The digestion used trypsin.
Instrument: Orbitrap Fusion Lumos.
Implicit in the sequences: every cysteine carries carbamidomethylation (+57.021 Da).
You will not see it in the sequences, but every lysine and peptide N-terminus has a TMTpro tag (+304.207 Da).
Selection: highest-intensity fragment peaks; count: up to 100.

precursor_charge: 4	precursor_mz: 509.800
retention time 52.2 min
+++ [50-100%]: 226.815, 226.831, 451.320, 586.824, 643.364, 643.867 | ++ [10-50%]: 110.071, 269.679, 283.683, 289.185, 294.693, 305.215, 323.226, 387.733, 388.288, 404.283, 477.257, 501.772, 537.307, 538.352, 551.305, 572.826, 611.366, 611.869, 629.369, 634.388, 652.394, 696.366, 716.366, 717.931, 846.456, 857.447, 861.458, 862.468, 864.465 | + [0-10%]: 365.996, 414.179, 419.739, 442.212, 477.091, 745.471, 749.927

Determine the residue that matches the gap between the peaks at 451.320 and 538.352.
The two peaks differ by 87.032; this matches serine (S), residue mass 87.032.

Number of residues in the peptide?
Residue count: 14.

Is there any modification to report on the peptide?
Yes, this peptide has oxidation on M6.

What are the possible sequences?
1) EPARPM[+15.9949]VAIVGGSK 0.99

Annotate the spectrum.
y2^2 (269.679) | y3-18^2 (289.185) | tag ion (305.215) | b5-17^2 (419.739) | y1 (451.320) | b6^2 (501.772) | y2 (538.352) | b7^2 (551.305) | b8^2 (586.824) | y4-18 (634.388) | b9^2 (643.364) | b9^2 M+1 (643.867) | y4 (652.394) | y11^2 (717.931) | b12^2 (749.927)

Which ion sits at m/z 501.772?
The peak at m/z 501.772 is b6^2: the first 6 residues (EPARPM), charge 2+.

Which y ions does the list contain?
y1, y2, y4 and y11.

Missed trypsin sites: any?
No, none.